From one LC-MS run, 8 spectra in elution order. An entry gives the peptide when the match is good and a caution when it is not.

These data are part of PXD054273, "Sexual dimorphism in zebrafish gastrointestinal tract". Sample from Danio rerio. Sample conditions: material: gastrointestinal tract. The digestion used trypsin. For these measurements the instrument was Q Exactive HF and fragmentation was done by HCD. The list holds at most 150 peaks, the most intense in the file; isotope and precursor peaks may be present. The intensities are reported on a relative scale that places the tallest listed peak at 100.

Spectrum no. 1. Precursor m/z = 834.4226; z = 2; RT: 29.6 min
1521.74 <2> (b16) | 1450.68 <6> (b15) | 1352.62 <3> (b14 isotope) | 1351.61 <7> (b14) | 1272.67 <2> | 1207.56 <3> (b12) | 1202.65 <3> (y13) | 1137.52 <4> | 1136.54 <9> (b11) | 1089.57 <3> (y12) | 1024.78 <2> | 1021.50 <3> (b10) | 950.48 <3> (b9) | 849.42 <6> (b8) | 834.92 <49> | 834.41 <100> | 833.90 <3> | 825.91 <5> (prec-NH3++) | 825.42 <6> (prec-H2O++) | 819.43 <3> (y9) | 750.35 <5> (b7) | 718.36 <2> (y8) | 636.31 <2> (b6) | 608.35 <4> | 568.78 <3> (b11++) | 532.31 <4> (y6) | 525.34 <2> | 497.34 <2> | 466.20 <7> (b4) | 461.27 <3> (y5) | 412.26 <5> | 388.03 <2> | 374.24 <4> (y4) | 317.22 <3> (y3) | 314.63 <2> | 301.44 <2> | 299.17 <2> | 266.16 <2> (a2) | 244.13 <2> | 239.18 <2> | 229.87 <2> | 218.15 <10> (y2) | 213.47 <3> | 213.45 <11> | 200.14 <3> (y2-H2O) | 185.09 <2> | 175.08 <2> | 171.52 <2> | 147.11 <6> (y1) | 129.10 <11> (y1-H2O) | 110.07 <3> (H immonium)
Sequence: H(+57.02)VGDLGNVTADASGVAK - 35% / HVGD(+57.02)LGNVTADASGVAK - 30% / (+57.02)-HVGDLGNVTADASGVAK - 5%
Too few site-determining ions to place the modification firmly.
Measured neutral mass: 1666.831 Da

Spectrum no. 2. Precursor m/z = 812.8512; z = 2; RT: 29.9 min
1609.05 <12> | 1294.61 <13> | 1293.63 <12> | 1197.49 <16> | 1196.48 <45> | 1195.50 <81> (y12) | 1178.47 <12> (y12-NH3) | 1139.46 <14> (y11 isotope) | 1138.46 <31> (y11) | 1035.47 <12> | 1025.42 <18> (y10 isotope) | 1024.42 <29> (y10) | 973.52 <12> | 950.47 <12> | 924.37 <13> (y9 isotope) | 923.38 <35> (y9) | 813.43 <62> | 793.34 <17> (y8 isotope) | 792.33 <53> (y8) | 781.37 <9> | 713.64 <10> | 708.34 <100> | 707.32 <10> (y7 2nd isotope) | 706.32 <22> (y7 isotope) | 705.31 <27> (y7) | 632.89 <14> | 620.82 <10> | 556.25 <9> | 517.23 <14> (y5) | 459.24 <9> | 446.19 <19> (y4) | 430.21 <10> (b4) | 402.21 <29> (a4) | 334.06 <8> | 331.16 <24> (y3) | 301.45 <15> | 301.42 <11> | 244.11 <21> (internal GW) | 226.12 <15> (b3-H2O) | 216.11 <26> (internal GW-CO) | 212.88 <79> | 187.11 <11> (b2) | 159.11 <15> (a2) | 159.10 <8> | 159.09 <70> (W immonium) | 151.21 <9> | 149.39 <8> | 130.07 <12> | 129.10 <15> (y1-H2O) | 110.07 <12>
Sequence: VSGWGNTMSSTADSN(-17.03)K - 60%
Measured neutral mass: 1623.688 Da

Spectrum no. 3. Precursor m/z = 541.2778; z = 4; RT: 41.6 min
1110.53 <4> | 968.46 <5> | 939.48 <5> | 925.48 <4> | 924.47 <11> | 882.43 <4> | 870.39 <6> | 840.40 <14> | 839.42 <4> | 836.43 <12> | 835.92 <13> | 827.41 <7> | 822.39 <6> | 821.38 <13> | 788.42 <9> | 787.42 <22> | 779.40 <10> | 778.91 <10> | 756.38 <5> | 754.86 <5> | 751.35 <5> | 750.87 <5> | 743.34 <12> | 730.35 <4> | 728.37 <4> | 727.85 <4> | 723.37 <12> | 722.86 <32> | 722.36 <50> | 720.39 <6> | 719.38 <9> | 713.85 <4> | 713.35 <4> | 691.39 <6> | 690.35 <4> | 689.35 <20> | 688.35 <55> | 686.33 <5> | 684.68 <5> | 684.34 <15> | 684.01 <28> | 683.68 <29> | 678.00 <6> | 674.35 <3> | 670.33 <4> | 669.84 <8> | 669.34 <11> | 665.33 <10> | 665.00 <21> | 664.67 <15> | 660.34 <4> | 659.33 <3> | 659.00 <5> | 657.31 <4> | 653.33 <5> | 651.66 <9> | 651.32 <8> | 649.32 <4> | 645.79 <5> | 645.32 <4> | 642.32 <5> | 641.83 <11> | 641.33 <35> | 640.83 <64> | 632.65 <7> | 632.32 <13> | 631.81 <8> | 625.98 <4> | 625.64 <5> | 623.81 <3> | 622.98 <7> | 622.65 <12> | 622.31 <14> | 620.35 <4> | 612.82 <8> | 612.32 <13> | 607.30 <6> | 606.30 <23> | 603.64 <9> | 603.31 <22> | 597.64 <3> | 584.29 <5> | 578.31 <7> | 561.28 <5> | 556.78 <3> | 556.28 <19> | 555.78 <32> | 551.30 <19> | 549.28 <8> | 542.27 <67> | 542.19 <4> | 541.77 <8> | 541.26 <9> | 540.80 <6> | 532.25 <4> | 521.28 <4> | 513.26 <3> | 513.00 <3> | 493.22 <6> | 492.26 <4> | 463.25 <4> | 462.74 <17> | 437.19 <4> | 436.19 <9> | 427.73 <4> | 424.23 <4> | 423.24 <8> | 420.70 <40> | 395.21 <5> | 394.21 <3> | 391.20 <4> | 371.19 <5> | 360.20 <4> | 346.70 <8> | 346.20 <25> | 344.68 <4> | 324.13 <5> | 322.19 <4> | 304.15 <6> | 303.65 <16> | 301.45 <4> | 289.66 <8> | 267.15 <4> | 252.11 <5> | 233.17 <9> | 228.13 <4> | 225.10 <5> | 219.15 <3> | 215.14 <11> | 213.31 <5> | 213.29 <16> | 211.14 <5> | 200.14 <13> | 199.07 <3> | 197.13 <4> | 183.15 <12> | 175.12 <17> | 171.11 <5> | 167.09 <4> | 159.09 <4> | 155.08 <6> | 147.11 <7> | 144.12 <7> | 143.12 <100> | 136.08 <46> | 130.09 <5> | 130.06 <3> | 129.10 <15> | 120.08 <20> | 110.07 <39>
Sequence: none found
Measured neutral mass: 2161.082 Da

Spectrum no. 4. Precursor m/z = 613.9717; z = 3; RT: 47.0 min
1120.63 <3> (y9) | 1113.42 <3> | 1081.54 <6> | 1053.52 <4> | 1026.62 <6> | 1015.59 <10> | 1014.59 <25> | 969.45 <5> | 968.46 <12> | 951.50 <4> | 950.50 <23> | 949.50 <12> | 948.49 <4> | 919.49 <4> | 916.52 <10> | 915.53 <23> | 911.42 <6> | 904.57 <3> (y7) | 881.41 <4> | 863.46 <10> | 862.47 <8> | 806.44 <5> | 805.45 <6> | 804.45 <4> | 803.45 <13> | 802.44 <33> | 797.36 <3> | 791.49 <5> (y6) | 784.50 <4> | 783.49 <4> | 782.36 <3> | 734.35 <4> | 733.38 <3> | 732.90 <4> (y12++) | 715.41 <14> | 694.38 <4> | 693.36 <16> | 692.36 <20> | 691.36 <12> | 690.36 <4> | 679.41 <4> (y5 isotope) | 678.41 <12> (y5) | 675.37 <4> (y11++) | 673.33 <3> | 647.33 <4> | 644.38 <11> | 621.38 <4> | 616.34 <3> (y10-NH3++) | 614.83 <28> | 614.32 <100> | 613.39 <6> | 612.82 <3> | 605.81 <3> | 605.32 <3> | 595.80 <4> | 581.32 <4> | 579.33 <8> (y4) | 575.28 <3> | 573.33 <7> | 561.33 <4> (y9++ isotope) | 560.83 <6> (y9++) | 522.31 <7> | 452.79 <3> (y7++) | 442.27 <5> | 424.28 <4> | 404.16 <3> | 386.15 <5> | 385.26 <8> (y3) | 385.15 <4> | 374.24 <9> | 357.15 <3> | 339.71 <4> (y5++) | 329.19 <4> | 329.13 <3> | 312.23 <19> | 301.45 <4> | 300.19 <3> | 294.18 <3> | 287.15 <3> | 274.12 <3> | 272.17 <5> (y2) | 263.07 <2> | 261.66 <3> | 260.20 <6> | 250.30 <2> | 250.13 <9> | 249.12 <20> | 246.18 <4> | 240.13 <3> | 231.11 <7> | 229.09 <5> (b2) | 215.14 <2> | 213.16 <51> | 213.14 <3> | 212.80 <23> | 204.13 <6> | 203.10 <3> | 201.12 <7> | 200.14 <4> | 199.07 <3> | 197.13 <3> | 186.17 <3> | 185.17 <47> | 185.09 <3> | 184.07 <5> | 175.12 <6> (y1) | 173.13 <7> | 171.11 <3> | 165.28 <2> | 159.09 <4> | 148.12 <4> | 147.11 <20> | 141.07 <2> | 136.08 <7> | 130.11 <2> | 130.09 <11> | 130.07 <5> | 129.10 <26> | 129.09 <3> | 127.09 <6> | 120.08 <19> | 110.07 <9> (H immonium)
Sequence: NNM(+15.99)DTQTDIIVH(+57.02)LPR - 35%
Measured neutral mass: 1838.893 Da

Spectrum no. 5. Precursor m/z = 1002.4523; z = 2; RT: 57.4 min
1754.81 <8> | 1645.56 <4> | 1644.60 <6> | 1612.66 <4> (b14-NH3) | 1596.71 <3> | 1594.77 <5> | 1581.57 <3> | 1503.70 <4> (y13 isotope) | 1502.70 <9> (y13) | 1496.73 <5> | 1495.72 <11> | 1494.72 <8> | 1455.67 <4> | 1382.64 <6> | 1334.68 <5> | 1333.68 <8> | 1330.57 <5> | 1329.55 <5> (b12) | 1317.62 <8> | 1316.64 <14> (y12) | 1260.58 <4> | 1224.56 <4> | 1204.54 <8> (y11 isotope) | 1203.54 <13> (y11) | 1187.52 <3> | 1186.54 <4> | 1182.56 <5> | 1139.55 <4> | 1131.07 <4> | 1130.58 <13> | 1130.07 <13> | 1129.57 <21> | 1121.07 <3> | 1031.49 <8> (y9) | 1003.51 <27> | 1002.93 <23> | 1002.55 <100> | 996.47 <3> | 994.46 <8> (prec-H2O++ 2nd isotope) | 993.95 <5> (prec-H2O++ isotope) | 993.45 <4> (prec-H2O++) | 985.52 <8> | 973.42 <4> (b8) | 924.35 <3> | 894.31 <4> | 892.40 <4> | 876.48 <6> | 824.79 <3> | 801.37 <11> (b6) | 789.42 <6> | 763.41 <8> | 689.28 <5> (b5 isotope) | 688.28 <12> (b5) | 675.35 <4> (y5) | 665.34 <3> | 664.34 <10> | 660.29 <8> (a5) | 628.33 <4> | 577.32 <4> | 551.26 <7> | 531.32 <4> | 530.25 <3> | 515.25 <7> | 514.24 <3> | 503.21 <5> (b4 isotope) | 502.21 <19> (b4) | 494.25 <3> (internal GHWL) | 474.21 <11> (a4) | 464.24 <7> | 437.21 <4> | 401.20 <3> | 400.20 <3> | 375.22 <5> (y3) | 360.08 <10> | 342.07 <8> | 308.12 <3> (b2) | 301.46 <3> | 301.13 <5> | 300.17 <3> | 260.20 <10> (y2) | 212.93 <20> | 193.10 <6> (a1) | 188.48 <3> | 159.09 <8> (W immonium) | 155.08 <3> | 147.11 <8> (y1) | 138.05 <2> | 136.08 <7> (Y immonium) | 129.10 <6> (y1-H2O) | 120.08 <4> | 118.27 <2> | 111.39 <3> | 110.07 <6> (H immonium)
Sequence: (+57.02)-YSGHWLGDNGANWNDIK - 60% / YSGH(+57.02)WLGDNGANWNDIK - 10%
Too few site-determining ions to place the modification firmly.
Measured neutral mass: 2002.890 Da

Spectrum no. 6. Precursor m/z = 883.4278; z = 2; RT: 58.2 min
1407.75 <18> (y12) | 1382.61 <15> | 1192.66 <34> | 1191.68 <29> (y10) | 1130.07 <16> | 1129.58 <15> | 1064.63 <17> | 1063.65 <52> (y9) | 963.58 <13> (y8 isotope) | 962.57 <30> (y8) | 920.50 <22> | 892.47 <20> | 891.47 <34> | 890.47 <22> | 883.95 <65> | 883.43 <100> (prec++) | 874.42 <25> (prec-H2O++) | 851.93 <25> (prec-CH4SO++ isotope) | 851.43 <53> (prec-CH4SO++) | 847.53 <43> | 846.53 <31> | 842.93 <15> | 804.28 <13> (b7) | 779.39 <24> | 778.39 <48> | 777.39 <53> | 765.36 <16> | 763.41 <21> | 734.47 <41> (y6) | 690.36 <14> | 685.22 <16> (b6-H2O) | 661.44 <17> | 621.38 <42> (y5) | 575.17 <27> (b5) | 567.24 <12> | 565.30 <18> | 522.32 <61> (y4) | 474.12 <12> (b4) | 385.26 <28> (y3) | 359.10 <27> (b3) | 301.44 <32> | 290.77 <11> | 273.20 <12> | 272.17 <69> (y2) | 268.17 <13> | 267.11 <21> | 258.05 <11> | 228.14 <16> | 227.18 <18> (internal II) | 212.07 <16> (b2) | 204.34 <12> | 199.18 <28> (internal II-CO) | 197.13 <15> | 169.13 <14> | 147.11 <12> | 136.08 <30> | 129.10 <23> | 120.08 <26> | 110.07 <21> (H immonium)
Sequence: N(-17.03)NM(+15.99)DTQTDIIVHLPR - 35% / NN(-17.03)M(+15.99)DTQTDIIVHLPR - 35%
Too few site-determining ions to place the modification firmly.
Measured neutral mass: 1764.841 Da

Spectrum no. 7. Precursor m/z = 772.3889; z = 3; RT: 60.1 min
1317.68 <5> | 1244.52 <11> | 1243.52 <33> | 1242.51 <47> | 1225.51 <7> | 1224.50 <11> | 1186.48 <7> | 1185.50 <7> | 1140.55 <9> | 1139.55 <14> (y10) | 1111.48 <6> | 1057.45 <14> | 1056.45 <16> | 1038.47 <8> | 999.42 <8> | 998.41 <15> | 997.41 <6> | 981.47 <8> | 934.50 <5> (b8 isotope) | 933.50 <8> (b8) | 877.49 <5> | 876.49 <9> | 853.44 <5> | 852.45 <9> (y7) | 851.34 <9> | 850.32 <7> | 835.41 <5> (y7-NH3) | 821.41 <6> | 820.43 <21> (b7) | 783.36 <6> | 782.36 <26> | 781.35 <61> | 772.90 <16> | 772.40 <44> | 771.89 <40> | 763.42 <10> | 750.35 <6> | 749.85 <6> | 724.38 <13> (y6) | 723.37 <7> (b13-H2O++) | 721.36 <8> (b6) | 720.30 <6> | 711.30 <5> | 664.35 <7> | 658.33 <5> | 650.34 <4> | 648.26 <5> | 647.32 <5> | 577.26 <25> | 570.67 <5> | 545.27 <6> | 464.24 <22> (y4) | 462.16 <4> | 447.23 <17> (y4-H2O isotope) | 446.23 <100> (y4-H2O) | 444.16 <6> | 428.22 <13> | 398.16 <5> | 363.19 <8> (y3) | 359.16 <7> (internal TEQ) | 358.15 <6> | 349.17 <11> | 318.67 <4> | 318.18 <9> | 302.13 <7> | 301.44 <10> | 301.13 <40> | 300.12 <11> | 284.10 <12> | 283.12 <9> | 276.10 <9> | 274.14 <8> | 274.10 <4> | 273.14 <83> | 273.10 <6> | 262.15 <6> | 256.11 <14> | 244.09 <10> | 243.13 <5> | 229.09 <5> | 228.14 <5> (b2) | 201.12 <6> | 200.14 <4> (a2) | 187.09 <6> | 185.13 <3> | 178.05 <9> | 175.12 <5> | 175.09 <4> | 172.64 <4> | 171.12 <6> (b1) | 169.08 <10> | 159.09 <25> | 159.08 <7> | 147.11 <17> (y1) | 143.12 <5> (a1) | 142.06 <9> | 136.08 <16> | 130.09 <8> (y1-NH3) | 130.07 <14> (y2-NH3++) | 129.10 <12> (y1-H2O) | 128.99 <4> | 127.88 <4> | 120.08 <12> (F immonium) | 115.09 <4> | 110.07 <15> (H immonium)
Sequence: (+57.02)-LGEHNIVINEGTEQFITSEK - 30% / LGEHNIVINE(+57.02)GTEQFITSEK - 25% / LGEH(+57.02)NIVINEGTEQFITSEK - 15% / LGE(+57.02)HNIVINEGTEQFITSEK - 5%
Too few site-determining ions to place the modification firmly.
Measured neutral mass: 2314.145 Da

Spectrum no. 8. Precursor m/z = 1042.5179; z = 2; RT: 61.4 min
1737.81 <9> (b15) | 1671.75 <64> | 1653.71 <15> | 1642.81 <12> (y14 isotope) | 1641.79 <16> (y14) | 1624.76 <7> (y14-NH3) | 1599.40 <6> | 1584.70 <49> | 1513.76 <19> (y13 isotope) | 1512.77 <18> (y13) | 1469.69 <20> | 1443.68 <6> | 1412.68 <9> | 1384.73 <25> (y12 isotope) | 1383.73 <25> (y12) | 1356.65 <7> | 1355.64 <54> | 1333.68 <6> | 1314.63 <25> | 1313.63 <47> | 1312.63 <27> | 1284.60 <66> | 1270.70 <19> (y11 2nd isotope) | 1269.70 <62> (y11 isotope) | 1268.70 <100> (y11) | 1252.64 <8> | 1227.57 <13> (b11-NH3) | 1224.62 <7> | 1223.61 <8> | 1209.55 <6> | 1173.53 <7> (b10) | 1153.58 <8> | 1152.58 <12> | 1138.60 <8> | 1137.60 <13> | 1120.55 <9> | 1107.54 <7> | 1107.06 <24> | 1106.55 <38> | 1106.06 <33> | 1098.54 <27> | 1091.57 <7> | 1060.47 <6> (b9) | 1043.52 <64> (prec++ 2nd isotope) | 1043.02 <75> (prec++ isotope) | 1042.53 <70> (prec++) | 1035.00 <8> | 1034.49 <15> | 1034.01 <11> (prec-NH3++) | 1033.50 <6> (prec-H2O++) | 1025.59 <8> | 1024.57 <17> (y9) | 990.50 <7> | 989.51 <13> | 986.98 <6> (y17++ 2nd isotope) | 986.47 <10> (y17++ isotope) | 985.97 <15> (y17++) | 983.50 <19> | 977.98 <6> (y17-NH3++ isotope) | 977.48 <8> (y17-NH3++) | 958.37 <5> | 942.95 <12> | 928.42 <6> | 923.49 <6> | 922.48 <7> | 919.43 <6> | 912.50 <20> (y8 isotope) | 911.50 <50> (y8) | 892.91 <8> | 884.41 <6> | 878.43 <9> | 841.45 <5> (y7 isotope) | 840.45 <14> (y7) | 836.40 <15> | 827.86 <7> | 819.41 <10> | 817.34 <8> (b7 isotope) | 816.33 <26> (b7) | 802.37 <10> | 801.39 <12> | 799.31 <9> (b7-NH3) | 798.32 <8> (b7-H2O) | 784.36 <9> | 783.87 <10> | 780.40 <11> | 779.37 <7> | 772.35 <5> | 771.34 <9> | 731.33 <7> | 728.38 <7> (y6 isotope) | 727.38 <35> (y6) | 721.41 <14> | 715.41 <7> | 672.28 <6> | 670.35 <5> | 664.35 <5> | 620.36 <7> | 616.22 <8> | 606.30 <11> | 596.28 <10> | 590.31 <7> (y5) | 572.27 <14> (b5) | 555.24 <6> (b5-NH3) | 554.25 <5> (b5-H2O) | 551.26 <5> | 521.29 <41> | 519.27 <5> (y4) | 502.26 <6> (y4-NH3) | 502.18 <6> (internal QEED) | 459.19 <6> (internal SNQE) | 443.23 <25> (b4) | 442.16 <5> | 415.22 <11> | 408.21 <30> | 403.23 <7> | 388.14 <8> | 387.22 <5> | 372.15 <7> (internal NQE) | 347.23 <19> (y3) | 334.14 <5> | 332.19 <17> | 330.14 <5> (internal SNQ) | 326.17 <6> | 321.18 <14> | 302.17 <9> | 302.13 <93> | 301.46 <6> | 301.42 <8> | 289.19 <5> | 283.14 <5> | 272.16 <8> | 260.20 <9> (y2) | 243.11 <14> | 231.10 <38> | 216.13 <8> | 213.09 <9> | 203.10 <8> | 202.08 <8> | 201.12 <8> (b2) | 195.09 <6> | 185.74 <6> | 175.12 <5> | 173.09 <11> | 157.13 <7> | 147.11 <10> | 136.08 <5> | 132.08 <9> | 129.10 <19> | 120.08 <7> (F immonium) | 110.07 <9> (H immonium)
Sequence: ISNQEEDPFIAIHAD(+57.02)SKL - 70%
Measured neutral mass: 2083.021 Da